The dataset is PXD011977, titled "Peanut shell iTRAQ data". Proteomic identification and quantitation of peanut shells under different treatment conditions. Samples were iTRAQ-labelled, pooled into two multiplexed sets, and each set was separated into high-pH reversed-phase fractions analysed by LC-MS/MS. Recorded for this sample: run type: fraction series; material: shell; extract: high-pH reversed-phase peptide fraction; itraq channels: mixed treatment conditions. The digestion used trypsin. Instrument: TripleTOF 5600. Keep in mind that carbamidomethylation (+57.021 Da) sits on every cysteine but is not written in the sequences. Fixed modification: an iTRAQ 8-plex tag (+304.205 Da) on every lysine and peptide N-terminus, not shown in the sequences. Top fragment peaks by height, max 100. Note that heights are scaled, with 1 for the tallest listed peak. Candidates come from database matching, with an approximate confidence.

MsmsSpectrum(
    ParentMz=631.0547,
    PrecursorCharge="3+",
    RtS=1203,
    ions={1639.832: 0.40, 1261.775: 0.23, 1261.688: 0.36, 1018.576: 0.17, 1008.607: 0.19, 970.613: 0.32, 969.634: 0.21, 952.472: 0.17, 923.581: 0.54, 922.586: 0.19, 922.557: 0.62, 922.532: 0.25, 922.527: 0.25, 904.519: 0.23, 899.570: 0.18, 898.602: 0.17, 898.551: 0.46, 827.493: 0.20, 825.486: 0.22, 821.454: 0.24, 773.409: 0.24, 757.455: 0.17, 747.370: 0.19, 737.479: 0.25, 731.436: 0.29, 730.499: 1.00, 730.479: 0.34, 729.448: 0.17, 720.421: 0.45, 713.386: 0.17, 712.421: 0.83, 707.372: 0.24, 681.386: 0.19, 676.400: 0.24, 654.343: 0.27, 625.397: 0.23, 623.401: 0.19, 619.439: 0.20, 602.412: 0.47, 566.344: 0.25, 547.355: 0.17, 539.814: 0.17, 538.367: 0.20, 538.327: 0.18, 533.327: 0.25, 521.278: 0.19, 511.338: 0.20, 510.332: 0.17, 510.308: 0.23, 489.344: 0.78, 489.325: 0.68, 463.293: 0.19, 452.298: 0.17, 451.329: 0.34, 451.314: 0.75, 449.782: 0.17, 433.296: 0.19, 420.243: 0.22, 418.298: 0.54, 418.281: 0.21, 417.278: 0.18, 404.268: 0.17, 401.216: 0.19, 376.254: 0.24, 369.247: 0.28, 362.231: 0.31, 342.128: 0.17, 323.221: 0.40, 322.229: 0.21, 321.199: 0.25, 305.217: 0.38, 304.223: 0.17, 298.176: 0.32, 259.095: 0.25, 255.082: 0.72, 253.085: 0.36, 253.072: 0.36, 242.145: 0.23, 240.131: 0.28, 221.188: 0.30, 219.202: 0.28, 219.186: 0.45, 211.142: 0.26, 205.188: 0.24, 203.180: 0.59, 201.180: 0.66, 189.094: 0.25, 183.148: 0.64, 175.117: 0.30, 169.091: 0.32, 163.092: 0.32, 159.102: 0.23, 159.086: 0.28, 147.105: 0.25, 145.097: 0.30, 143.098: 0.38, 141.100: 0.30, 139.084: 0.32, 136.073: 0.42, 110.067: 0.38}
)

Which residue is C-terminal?
K, lysine.

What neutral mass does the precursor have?
1890.142 Da, the result of (m/z minus 1.00728) times 3.

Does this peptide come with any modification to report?
No reportable modification.

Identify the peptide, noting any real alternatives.
* LALQPAAPLSSSK | 0.99

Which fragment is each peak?
418.30 [b1] | 451.31 [y1] | 489.33 [b2] | 602.41 [b3] | 712.42 [y4] | 730.48 [b4] | 825.49 [y5] | 898.55 [b6] | 904.52 [y6-H2O] | 922.56 [y6]

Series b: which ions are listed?
b1, b2, b3, b4 and b6.

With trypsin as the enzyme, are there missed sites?
Zero.